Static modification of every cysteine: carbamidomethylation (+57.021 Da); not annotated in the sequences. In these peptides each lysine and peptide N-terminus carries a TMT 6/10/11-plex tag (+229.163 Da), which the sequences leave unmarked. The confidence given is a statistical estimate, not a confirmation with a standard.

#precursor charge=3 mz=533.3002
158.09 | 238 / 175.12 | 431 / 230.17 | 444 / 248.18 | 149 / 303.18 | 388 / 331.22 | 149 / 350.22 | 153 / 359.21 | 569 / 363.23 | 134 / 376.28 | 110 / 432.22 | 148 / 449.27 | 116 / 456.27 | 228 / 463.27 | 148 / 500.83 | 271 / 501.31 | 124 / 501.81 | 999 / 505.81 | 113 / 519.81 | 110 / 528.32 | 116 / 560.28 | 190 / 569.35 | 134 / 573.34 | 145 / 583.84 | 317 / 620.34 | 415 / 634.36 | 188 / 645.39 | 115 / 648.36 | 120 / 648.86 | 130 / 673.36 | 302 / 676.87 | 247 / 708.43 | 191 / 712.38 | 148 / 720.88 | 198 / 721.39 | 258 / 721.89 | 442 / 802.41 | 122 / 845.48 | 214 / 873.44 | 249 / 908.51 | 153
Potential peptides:
1. EPLRAELQEGAR (99%)
Molecular formula: C65[13C]4H117N20[15N]O22; Calculated monoisotopic mass: 1596.8787 Da; Intensity explained: 59%; Bonds covered: 11 of 11; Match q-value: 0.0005; Source protein: Apolipoprotein A-I (APOA1, P02647); Protein's organism: Homo sapiens; Observed mass: 1596.879 Da; Peptide ends: one end was not made by the enzyme; Residues whose order the peaks leave open: none
Interpreted peaks:
y1: 175.12
y3: 303.18
y4: 432.22
y5: 560.28
y6: 673.36
y7: 802.41
y8: 873.44
y11++: 620.34
b1: 359.21
b2: 456.27
b3: 569.35
b4++: 363.23
b6++: 463.27
b7++: 519.81
b8++: 583.84
b9++: 648.36
b10++: 676.87
y1-NH3: 158.09
b4-NH3: 708.43
b6-NH3: 908.51
a1: 331.22
cleaved tag: 230.17
b9++ iso1: 648.86

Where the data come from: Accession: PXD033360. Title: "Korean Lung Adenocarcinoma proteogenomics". Biological source: Homo sapiens. Proteolysis was carried out with trypsin. Acquired on Q Exactive with HCD.